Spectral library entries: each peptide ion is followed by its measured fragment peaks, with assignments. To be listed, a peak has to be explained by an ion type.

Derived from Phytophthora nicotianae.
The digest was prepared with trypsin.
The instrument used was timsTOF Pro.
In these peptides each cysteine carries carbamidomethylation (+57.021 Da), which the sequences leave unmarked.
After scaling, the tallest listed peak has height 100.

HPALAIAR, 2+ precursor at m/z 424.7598
235.12; 2 = b2
288.15; 3 = b3-H2O
353.22; 3 = internal PALA
359.24; 1 = y3
430.28; 6 = y4
466.30; 1 = internal PALAI
472.27; 1 = b5-H2O
490.28; 1 = b5
543.36; 18 = y5
585.35; 2 = b6-H2O
614.40; 35 = y6
656.39; 2 = b7-H2O
674.40; 2 = b7
694.43; 3 = y7-NH3
711.46; 100 = y7
848.51; 13 = prec
Conf.: 0.99

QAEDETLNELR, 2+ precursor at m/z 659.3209
288.20; 7 = y2
329.15; 6 = b3
417.25; 11 = y3
426.17; 5 = b4-H2O
427.15; 20 = b4-NH3
444.17; 4 = b4
531.29; 38 = y4
556.20; 9 = b5-NH3
573.22; 4 = b5
644.38; 50 = y5
657.24; 14 = b6-NH3
674.27; 3 = b6
727.40; 7 = y6-H2O
745.43; 70 = y6
770.33; 4 = b7-NH3
856.46; 9 = y7-H2O
874.47; 45 = y7
971.50; 10 = y8-H2O
989.50; 49 = y8
1013.43; 10 = b9-NH3
1118.54; 46 = y9
1189.58; 18 = y10
1317.63; 100 = prec
Conf.: 0.99

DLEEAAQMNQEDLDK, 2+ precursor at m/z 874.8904
375.22; 3 = y3
459.21; 2 = a4
487.21; 8 = b4
490.25; 3 = y4
558.24; 16 = b5
601.29; 2 = y5-H2O
611.28; 2 = b6-H2O
619.29; 8 = y5
629.28; 25 = b6
747.36; 3 = y6
752.33; 3 = y13-NH3++
757.34; 14 = b7
844.38; 4 = y7-NH3
861.40; 28 = y7
865.88; 5 = prec-H2O++
866.38; 20 = prec-NH3++
888.38; 14 = b8
992.43; 34 = y8
1103.47; 4 = y9-NH3
1120.50; 29 = y9
1130.46; 2 = b10
1191.54; 18 = y10
1244.55; 4 = y11-H2O
1262.57; 11 = y11
1374.59; 3 = y12-NH3
1520.67; 15 = y13
1748.77; 100 = prec
Conf.: 0.99

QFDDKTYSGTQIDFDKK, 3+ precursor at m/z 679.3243
275.21; 2 = y2
390.24; 2 = y3
537.30; 4 = y4
627.27; 5 = b11-H2O++
652.33; 24 = y5
673.32; 29 = prec-H2O+++
718.31; 5 = b6-NH3
765.42; 24 = y6
872.39; 5 = b15-H2O++
876.46; 8 = y7-NH3
893.47; 9 = y7
1025.43; 5 = b9-NH3
1042.46; 7 = b9
1051.56; 3 = y9
1138.58; 5 = y10
1760.83; 17 = y15
1907.92; 6 = y16
2035.96; 100 = prec
Conf.: 0.99

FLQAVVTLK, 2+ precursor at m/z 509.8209
233.16; 7 = a2
299.17; 2 = internal QAV
361.25; 10 = y3
370.74; 1 = y7-H2O++
460.32; 8 = y4
501.30; 2 = prec-NH3++
559.38; 14 = y5
630.42; 51 = y6
740.47; 7 = y7-H2O
741.46; 45 = y7-NH3
758.48; 100 = y7
871.56; 21 = y8
Conf.: 0.99